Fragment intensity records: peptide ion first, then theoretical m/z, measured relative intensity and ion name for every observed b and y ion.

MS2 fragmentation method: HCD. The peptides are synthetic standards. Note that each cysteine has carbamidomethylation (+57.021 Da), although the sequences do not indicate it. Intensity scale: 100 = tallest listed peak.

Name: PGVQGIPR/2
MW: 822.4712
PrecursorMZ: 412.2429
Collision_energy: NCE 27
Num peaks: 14
155.0815 60 b2
175.1190 6 y1
254.1499 34 b3
272.1717 24 y2
285.6715 3 y5^2
335.2057 3 y6^2
382.2085 15 b4
385.2558 6 y3
439.2299 4 b5
442.2773 66 y4
552.3140 10 b6
570.3358 86 y5
669.4042 33 y6
726.4257 100 y7

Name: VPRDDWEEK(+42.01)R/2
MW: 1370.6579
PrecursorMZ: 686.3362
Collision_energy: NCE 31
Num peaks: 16
175.1190 48 y1
345.2245 88 y2
353.2296 12 b3
468.2565 21 b4
474.2671 27 y3
583.2834 93 b5
588.2756 27 y8^2
603.3097 5 y4
636.8020 38 y9^2
769.3628 6 b6
789.3890 100 y5
898.4053 33 b7
904.4159 26 y6
1019.4429 38 y7
1027.4480 84 b8
1197.5535 22 b9

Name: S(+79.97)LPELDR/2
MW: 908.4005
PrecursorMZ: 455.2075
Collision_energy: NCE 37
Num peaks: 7
175.1190 32 y1
290.1459 6 y2
315.1663 70 y5^2
403.2299 46 y3
532.2725 72 y4
629.3253 100 y5
742.4094 2 y6

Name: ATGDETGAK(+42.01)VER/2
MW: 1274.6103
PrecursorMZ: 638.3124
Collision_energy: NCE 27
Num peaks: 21
173.0921 39 b2
175.1190 13 y1
304.1616 25 y2
345.1405 27 b4
401.7245 8 y7^2
403.2299 28 y3
466.2458 6 y8^2
474.1831 21 b5
552.2700 11 y10^2
573.3355 32 y4
575.2308 12 b6
602.7938 27 y11^2
632.2522 8 b7
644.3726 18 y5
701.3940 100 y6
703.2893 5 b8
802.4418 79 y7
931.4843 36 y8
972.4633 4 b10
1046.5112 14 y9
1103.5327 59 y10